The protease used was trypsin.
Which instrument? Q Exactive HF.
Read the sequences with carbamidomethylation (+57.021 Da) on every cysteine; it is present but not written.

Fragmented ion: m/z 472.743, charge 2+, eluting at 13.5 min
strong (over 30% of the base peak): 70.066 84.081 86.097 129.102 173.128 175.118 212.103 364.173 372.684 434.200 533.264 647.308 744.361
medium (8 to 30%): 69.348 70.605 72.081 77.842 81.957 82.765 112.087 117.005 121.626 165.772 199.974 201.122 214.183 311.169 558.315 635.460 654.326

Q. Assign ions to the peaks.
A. 175.118 -> y(1) +R, 434.200 -> y(4) +GSD, 533.264 -> y(5) +V, 647.308 -> y(6) +N, 744.361 -> y(7) +P, 372.684 -> y(7)++, 201.122 -> b(2) +LS, 364.173 -> y(7)-NH3++, 173.128 -> a(2), 212.103 -> internal PN, 311.169 -> internal PNV, 70.066 -> imm. P, 72.081 -> imm. V, 86.097 -> imm. L/I, 112.087 -> imm. R-NH3

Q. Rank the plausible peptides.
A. LSPNVGSDR
Assignment confidence: almost certain, 99%

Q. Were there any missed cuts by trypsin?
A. It has none.

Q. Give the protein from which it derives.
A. Uncharacterized protein (ASPBRDRAFT_133784, A0A1L9U927), residues 192 to 200.

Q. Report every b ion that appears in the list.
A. b2.